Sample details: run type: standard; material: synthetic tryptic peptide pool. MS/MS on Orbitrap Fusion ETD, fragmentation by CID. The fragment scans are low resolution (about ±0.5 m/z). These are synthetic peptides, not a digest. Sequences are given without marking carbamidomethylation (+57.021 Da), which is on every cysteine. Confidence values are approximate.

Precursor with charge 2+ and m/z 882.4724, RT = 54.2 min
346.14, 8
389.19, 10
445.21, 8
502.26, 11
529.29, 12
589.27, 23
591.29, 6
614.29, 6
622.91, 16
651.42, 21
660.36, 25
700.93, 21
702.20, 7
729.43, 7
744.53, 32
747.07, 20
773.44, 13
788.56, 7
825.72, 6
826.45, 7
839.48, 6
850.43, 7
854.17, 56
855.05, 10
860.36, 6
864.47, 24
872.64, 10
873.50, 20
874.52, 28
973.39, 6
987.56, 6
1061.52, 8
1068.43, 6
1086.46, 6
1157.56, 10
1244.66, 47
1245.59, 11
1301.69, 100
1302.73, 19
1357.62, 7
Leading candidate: EFSVGPCLTLASLTLR
Est. probability: 0.99
PTMs: only the fixed ones; Explained intensity: 68%; Order not shown by the fragments: E1-F2, P6-C7, A11-S12, T14-R16
Peak labels:
346.14, 8 [b3-H2O]
389.19, 10 [y3]
445.21, 8 [b4-H2O]
502.26, 11 [y4]
529.29, 12 [?]
589.27, 23 [y5 or a6]
591.29, 6 [?]
614.29, 6 [?]
622.91, 16 [y11^2]
651.42, 21 [y12^2]
660.36, 25 [y6]
700.93, 21 [y13^2]
702.20, 7 [?]
729.43, 7 [?]
744.53, 32 [y14^2]
747.07, 20 [?]
773.44, 13 [y7]
788.56, 7 [?]
825.72, 6 [?]
826.45, 7 [?]
839.48, 6 [?]
850.43, 7 [?]
854.17, 56 [?]
855.05, 10 [?]
860.36, 6 [?]
864.47, 24 [?]
872.64, 10 [?]
873.50, 20 [precursor-H2O^2]
874.52, 28 [y8]
973.39, 6 [b9-H2O]
987.56, 6 [y9]
1061.52, 8 [?]
1068.43, 6 [?]
1086.46, 6 [b10-H2O]
1157.56, 10 [b11-H2O]
1244.66, 47 [y11]
1245.59, 11 [y11+i]
1301.69, 100 [y12]
1302.73, 19 [y12+i]
1357.62, 7 [b13-H2O]